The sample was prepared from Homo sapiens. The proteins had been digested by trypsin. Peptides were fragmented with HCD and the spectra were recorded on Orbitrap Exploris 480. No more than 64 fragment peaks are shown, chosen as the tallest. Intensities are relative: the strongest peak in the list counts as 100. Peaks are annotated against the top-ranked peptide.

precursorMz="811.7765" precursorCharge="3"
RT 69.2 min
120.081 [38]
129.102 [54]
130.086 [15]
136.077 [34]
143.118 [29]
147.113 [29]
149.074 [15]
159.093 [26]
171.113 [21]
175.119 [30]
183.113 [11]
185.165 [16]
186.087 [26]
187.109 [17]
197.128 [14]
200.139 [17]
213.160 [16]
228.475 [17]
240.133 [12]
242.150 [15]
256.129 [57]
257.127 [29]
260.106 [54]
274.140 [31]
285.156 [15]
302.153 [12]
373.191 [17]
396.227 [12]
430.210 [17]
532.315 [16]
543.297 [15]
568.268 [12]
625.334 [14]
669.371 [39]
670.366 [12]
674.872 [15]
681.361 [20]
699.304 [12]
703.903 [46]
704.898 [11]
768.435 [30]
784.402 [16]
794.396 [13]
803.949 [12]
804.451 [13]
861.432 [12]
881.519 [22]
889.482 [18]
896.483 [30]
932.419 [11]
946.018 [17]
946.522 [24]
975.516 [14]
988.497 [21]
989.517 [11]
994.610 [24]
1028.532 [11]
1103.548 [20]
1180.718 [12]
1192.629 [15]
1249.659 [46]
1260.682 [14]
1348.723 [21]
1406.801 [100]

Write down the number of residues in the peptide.
Its length is 23 residues.

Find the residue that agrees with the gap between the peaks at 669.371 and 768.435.
With a residue mass of 99.068, valine (V) matches the gap of 99.064.

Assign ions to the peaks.
y1 (147.113), y5 (532.315), y6 (669.371), y7 (768.435), y8 (881.519), y9 (994.610), y11 (1180.718), y13 (1406.801), y13^2 (703.903), y15^2 (803.949), y17^2 (896.483), y18^2 (946.018), b2 (171.113), b3 (302.153), b4 (430.210), b5 (543.297), y1-H2O (129.102), y1-NH3 (130.086), b6-NH3 (625.334), a2 (143.118), GQA internal (257.127), VGQ internal (285.156), IMQ internal (373.191), y15^2 13C (804.451), y18^2 13C (946.522)

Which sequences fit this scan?
GIMQLVGQAEPESVLLVHGEAKK
Chance of being right: 99%